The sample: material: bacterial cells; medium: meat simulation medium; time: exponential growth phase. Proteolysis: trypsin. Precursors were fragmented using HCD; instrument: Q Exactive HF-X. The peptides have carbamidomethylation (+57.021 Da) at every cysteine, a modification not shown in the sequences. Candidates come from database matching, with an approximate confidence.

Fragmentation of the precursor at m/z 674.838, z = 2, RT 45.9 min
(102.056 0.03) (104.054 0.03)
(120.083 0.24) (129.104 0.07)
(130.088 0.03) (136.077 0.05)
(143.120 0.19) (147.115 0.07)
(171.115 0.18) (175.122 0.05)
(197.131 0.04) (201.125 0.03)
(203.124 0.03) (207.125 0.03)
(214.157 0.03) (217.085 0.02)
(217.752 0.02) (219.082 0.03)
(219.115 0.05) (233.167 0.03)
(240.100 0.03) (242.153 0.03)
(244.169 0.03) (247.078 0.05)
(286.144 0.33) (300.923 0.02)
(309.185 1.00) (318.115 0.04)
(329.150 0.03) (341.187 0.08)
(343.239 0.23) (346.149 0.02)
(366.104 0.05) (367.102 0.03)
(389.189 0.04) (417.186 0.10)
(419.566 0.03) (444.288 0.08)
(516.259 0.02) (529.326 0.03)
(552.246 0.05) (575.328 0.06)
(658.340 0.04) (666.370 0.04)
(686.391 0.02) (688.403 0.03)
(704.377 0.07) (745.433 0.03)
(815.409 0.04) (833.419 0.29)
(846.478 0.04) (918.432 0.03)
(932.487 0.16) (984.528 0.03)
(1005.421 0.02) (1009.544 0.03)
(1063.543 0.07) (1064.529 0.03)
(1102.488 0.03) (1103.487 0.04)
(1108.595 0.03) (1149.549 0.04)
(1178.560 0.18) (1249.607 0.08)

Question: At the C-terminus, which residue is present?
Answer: K, lysine.

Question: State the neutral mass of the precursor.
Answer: It comes to 1347.661 Da, via (m/z − 1.00728) × 2.

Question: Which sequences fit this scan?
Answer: VADMVEEMTPVK - high

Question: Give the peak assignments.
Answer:
| m/z | ion |
|---|---|
| 147.115 | y1 |
| 343.239 | y3 |
| 444.288 | y4 |
| 575.328 | y5 |
| 704.377 | y6 |
| 833.419 | y7 |
| 932.487 | y8 |
| 1178.560 | y10 |
| 1249.607 | y11 |
| 171.115 | b2 |
| 286.144 | b3 |
| 417.186 | b4 |
| 516.259 | b5 |
| 1103.487 | b10 |
| 129.104 | y1-H2O |
| 130.088 | y1-NH3 |
| 815.409 | y7-H2O |
| 143.120 | a2 |
| 389.189 | a4 |
| 197.131 | internal-PV |
| 219.082 | internal-DM-CO |
| 247.078 | internal-DM |
| 318.115 | internal-ADM |
| 346.149 | internal-DMV |
| 102.056 | immonium E |
| 104.054 | immonium M |

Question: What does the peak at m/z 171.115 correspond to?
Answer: For m/z 171.115, the assignment is b2: the first 2 residues (VA), charge 1+.

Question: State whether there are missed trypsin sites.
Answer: None present.

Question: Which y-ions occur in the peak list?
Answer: y1, y3, y4, y5, y6, y7, y8, y10 and y11.

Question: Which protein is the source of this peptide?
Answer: DNA polymerase III PolC-type (polC, A0A7Z8G3P4, Carnobacterium divergens), residues 807 to 818.